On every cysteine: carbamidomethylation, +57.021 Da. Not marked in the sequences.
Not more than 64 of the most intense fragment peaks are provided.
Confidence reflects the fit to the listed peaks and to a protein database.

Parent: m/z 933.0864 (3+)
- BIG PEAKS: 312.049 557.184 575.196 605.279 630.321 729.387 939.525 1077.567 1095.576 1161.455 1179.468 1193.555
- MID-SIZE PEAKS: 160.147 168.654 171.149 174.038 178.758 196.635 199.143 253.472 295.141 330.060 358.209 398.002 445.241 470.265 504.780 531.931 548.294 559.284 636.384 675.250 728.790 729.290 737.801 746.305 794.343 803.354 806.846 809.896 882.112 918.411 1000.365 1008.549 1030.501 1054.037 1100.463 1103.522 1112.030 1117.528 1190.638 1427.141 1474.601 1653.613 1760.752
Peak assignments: nothing assigned
Sequence: not identified

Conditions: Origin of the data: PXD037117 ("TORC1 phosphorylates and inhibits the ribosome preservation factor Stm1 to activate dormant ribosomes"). Species in the dataset: Saccharomyces cerevisiae and Homo sapiens. Sample details: extract: phosphopeptides (Fe(III)-IMAC enrichment). The instrument used was Orbitrap Fusion Lumos.